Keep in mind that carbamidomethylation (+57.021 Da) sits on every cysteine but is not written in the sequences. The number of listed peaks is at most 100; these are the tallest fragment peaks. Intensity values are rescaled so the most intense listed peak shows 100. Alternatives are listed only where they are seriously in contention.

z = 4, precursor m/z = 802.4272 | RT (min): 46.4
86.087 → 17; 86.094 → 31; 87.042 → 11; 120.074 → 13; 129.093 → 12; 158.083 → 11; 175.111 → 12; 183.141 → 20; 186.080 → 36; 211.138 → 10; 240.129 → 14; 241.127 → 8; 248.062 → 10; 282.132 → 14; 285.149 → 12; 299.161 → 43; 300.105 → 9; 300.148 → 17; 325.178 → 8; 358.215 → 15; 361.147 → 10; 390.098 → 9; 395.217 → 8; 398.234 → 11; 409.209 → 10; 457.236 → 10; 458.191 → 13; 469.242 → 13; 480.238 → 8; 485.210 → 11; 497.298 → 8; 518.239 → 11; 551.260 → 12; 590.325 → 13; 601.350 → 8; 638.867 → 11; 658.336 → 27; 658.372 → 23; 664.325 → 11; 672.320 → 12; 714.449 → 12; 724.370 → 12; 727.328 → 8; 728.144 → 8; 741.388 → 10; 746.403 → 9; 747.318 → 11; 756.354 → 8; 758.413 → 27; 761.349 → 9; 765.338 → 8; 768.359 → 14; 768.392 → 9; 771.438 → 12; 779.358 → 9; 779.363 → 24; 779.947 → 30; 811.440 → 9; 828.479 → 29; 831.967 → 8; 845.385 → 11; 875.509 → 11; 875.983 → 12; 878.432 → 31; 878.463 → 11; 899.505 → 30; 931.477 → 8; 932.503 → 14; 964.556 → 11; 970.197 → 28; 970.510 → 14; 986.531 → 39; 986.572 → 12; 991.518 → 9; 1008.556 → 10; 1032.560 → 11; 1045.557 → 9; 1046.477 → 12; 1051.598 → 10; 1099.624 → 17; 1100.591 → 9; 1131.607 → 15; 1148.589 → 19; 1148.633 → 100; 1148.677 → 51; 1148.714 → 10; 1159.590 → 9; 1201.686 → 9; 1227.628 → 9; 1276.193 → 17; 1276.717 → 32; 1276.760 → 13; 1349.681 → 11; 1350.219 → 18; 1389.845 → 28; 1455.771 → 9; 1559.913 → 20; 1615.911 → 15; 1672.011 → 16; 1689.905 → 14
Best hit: NALPLFCNDVSLLSCILKPSQSYGILKR (confidence 0.90)
Mods: only the fixed ones | Calculated mass: 3205.6992 Da | Mass error: -6.1 ppm | Share of listed intensity explained: 19% | Bonds covered: 9 of 27 | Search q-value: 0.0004 | Neutral mass: 3205.680 Da | Order not fixed by the main ion series: N1-L3, P4-L5, C7-S14, C15-I16, Q21-R28
What each peak is:
964.556  y8
1051.598  y9
1148.633  y10
1276.717  y11
638.867  y11²⁺
1389.845  y12
831.967  y14²⁺
1276.193  y22²⁺
1349.681  y23²⁺
970.197  y25³⁺
1131.607  y10-NH3
86.094  imm(L/I)

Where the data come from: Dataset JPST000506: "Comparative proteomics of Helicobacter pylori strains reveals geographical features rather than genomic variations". Cleaved with trypsin.